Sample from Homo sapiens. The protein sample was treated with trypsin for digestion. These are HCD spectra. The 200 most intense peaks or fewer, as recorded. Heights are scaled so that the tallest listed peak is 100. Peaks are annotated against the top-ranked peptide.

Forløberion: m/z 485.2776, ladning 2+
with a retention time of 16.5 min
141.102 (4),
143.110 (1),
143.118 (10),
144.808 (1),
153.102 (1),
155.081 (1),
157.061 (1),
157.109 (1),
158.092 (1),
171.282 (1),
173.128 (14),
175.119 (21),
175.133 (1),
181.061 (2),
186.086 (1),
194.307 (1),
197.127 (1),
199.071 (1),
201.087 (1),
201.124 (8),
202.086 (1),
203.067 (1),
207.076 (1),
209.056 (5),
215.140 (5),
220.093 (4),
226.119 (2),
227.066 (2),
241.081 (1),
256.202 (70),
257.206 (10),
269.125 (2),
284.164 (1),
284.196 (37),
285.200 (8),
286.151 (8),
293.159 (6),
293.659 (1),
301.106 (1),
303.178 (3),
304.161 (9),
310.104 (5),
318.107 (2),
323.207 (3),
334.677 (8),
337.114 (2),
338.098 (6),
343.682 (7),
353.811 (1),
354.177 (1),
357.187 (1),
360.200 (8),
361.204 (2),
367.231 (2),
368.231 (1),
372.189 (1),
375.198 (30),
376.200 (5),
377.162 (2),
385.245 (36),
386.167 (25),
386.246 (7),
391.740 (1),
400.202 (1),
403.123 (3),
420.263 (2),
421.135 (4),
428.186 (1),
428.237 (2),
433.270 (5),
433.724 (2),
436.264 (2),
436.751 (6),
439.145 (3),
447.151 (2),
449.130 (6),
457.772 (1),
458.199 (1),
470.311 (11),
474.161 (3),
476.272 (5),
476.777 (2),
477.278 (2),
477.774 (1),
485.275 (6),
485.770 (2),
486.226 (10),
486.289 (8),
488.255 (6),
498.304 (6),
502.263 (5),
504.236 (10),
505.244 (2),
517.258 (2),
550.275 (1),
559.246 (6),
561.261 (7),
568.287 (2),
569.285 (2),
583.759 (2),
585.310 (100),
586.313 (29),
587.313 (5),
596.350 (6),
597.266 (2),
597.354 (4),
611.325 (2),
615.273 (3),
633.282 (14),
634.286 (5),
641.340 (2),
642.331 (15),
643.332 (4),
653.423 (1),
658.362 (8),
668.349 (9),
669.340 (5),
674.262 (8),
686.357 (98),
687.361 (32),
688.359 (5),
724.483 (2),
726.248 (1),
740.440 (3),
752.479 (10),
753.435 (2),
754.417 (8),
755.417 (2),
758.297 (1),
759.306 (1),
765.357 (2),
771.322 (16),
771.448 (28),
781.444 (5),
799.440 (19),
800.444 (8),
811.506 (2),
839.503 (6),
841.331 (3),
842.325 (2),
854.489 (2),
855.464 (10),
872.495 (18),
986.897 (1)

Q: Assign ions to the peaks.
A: 585.310 = y5 | 686.357 = y6 | 256.202 = a2 | 284.196 = b2 | 385.245 = b3 | 687.361 = y6 isotope | 586.313 = y5 isotope | 175.119 = y1 | 799.440 = y7 | 257.206 = a2 isotope | 143.118 = a1 | 668.349 = y6-H2O | 285.200 = b2 isotope | 360.200 = y3 | 800.444 = y7 isotope | 286.151 = y2-NH3 | 334.677 = y6-H2O²⁺ | 386.246 = b3 isotope | 343.682 = y6²⁺ | 488.255 = y4 | 293.159 = y5²⁺ | 485.275 = prec²⁺ | 688.359 = y6 2nd isotope | 476.272 = prec-H2O²⁺ | 587.313 = y5 2nd isotope | 215.140 = int(LT) | 303.178 = y2 | 568.287 = y5-NH3 | 367.231 = b3-H2O | 226.119 = int(PQ) | 569.285 = y5-NH3 isotope | 361.204 = y3 isotope | 476.777 = prec-H2O²⁺ isotope | 158.092 = y1-NH3 | 197.127 = int(LT-H2O) | 293.659 = y5²⁺ isotope | 157.109 = y1-H2O | 186.086 = int(QG)

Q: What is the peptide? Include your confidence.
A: [Acetyl]-KLTPQGQR [strong] / K[Acetyl]LTPQGQR [very weak]
These differ only in where the modification sits.